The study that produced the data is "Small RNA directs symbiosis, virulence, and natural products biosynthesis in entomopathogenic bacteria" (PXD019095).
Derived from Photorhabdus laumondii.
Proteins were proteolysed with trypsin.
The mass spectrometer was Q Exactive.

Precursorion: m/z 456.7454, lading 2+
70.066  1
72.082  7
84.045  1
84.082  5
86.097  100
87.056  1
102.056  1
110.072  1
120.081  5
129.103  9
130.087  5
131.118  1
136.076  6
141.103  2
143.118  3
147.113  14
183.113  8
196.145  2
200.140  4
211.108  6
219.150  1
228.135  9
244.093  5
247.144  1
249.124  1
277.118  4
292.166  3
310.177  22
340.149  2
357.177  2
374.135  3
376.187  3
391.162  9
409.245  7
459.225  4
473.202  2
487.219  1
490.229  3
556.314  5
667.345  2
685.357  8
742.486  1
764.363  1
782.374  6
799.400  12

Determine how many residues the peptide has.
Residues: 7.

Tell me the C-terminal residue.
Residue: lysine (K).

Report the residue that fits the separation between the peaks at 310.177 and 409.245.
The spacing comes out at 99.068. That corresponds to valine (V), residue mass 99.068.

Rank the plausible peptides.
LNEFVYK
Assignment confidence: 0.99

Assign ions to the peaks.
72.082 (imm V), 84.045 (imm E-H2O), 84.082 (imm K-NH3), 86.097 (imm L/I), 87.056 (imm N), 102.056 (imm E), 120.081 (imm F), 129.103 (y1-H2O), 130.087 (y1-NH3), 136.076 (imm Y), 147.113 (y1), 200.140 (a2), 211.108 (b2-NH3), 219.150 (int FV-CO), 228.135 (b2), 244.093 (int NE), 247.144 (int FV), 249.124 (int EF-CO), 277.118 (int EF), 292.166 (y2-H2O), 310.177 (y2), 340.149 (b3-NH3), 357.177 (b3), 376.187 (int EFV), 391.162 (int NEF), 409.245 (y3), 487.219 (b4-NH3), 490.229 (int NEFV), 556.314 (y4), 667.345 (y5-H2O), 685.357 (y5), 782.374 (y6-NH3), 799.400 (y6)

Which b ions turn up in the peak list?
b2 and b3.

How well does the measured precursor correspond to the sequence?
From the calculated m/z, 456.7449, an error of +1.1 ppm follows.

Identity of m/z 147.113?
Ion: y1. m/z: 147.113. Corresponds to the last residue (K), charge 1+.